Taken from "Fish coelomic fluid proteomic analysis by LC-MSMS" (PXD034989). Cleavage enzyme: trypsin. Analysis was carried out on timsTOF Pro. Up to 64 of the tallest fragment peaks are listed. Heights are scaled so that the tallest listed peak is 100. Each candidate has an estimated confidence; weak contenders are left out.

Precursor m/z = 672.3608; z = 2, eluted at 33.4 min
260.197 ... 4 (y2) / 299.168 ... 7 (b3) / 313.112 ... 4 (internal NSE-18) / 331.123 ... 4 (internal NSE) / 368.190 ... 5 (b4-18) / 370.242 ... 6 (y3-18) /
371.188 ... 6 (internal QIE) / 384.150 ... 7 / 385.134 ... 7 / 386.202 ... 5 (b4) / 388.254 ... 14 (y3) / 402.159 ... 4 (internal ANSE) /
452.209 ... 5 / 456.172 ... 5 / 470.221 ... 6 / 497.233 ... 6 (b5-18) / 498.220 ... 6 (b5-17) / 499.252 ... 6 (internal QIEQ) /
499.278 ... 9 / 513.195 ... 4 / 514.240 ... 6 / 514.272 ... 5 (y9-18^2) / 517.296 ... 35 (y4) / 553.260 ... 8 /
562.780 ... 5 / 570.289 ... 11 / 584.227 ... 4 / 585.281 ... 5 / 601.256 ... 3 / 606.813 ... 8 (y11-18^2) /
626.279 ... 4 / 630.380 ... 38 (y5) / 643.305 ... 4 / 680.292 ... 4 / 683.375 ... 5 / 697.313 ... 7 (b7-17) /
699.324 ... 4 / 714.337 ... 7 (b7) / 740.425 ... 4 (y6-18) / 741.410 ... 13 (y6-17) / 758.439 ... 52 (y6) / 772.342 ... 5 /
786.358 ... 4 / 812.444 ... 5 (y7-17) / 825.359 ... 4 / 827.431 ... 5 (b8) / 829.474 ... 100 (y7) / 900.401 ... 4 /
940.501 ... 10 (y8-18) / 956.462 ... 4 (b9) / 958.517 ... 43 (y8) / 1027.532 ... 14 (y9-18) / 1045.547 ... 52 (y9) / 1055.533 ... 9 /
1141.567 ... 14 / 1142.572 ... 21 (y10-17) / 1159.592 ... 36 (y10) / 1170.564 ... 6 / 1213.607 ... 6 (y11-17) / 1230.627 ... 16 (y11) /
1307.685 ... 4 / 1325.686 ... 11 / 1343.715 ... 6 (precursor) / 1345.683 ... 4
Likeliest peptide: LANSEAQIEQIK - confident
Formula: C57H98N16O21; Calculated mass: 1342.7092 Da; Explained intensity: 77%; Bond coverage: 10 of 11; Precursor neutral mass: 1342.707 Da; Residues whose order the peaks leave open: I11-K12